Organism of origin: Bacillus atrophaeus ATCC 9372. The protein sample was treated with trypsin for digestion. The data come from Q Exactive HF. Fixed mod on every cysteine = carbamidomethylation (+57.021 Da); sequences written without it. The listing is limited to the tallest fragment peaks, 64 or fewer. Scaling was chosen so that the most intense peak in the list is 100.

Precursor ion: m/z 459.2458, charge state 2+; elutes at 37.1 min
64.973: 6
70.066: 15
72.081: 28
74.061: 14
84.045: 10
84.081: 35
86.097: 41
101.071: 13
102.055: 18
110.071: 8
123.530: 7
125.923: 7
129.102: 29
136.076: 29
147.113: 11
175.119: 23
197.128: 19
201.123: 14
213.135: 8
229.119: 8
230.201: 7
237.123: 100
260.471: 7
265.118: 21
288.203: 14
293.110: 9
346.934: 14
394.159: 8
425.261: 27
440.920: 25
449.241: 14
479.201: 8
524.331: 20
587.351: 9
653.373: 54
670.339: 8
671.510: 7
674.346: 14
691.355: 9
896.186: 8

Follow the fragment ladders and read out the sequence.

Precursor m/z 459.2458, charge 2+, neutral mass 916.477 Da.

The y series is read from the C-terminus and starts from water plus a proton (19.018):
y1 175.119: +156.101 = R
y2 288.203: +113.084 = L/I
y3 425.261: +137.058 = H
y4 524.331: +99.070 = V
y5 653.373: +129.042 = E
Between the last y ion and the whole peptide (MH+): 264.11 = maybe T + Y; order not shown

b series | from N-terminus | start H+ (1.007):
b2 265.118: +264.111 = maybe T + Y; order not shown
b3 394.159: +129.041 = E

Reading, N- to C-terminus: [gap 264.111]EVHLR (unresolved stretches are given as masses). L stands for leucine or isoleucine, which have the same mass.

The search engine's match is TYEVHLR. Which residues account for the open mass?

264.111 = TY (calculated 264.111)
The peptide's calculated mass is 916.477 Da.

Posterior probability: 0.99
Fragment ions: 175.119 [y1]; 288.203 [y2]; 425.261 [y3]; 524.331 [y4]; 653.373 [y5]; 265.118 [b2]; 394.159 [b3]; 74.061 [a1]; 237.123 [a2]; 201.123 [int EV-CO]; 229.119 [int EV]; 293.110 [int YE]; 72.081 [imm V]; 84.045 [imm E-H2O]; 86.097 [imm L/I]; 102.055 [imm E]; 110.071 [imm H]; 136.076 [imm Y]